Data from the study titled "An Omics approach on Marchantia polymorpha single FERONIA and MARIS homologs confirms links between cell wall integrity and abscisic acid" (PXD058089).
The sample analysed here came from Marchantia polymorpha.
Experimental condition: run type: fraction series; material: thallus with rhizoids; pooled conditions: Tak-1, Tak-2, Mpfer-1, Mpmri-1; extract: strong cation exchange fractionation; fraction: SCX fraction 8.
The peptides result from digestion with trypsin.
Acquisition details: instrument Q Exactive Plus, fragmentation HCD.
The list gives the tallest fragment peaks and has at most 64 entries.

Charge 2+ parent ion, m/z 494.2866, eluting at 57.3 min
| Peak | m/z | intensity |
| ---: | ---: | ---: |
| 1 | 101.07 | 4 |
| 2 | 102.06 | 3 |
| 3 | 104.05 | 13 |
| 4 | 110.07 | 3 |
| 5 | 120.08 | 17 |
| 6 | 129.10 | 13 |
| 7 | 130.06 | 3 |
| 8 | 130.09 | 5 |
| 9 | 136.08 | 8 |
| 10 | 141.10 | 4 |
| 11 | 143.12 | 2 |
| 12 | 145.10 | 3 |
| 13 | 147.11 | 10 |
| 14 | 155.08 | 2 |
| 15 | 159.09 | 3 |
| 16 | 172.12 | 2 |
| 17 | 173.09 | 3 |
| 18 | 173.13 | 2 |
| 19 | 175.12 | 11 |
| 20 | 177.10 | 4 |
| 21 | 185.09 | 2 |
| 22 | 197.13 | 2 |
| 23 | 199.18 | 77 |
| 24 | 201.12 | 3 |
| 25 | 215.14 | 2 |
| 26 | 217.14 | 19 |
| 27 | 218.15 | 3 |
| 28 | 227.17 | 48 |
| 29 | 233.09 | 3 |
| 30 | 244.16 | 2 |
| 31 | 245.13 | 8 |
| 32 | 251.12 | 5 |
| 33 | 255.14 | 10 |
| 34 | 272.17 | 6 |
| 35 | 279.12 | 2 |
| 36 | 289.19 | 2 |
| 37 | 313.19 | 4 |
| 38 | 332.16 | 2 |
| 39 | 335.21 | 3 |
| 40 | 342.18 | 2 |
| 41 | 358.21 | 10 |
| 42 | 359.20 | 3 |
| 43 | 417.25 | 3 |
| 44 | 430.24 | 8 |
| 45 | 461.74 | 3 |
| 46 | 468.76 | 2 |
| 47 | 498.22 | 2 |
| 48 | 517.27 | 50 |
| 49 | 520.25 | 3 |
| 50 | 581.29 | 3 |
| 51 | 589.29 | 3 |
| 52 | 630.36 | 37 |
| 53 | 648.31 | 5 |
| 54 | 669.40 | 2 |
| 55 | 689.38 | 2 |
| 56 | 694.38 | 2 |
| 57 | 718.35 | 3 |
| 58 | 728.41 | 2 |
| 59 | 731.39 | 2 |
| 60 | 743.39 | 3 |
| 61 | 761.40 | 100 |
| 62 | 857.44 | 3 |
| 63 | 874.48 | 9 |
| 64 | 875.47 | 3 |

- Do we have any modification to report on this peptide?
  No modifications to list.

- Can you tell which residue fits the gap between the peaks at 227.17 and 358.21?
  The peaks are 131.04 apart, matching methionine (M) with residue mass 131.04.

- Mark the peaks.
  imm. M = 104.05, IS-CO internal = 173.13, y1 = 175.12, SP internal = 185.09, a2 = 199.18, IS internal = 201.12, IM-CO internal = 217.14, b2 = 227.17, IM internal = 245.13, y2-NH3 = 255.14, y2 = 272.17, MIS internal = 332.16, y3-NH3 = 342.18, b3 = 358.21, y3 = 359.20, y4 = 430.24, y5 = 517.27, y6 = 630.36, y7-H2O = 743.39, y7 = 761.40, y8 = 874.48

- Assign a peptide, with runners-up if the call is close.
  IIMISASPR, probability 99%

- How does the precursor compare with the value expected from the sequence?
  The computed m/z is 494.2864; the error is therefore +0.4 ppm.

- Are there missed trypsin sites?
  Missed sites: 0.